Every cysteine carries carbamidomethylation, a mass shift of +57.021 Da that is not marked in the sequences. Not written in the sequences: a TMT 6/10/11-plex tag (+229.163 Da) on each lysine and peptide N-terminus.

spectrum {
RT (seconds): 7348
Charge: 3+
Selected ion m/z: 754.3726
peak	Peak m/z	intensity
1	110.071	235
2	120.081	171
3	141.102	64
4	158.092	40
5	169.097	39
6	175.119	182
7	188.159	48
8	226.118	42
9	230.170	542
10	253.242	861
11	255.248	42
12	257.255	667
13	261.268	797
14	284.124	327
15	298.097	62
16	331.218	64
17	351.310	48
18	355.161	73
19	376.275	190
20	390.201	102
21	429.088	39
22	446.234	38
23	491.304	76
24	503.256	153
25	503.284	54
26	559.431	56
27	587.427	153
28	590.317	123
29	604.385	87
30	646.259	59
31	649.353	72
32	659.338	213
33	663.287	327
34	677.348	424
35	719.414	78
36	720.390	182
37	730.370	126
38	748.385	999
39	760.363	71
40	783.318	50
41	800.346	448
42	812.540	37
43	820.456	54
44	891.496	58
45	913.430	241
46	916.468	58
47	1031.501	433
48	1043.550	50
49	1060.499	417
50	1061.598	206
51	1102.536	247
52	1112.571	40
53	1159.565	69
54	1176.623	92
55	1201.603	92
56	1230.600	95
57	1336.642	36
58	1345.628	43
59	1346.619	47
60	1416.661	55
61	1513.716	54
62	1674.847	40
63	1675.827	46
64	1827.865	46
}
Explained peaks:
ion	m/z
y1 +R	175.12
y4 +VGD	446.23
y5 +G	503.26
y6 +C	663.29
y7 +H	800.35
y8 +I	913.43
y9 +F	1060.50
y10 +V	1159.57
y11 +A	1230.60
y12 +D	1345.63
y13 +A	1416.66
y14 +P	1513.72
b1 +C	390.20
b2 +L	503.28
b3 +S	590.32
b4 +S	677.35
b5 +A	748.39
b7 +PA	916.47
b8 +D	1031.50
b9 +A	1102.54
b10 +V	1201.60
y1-NH3	158.09
y6-NH3	646.26
y7-NH3	783.32
b4-H2O	659.34
b5-H2O	730.37
a4	649.35
a5	720.39
internal AP-CO	141.10
internal AP	169.10
internal PAD	284.12
internal HC	298.10
internal APAD	355.16
Imm-H	110.07
Imm-F	120.08
cleaved tag	230.17
ID: CLSSAPADAVFIHCGVGDR
How sure: 0.99
Not ruled out: none
Molecular formula: C93[13C]4H154N27[15N]O30S2
Theoretical neutral mass: 2260.0932 Da
Explained intensity: 63%
Backbone bonds with an ion: 16 of 18
Species: Mytilus galloprovincialis
Order taken from the database: V16-D18

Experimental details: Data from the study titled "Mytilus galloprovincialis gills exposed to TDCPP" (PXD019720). The material is from Mytilus galloprovincialis. Sample conditions: run type: fraction series; material: gills; mixed conditions: control, solvent control (acetone) and TDCPP 10 µg/L at 7 and 28 days; extract: high pH reversed-phase peptide fraction; fraction: fraction 5. The digestion used trypsin. Recorded on LTQ Orbitrap Elite.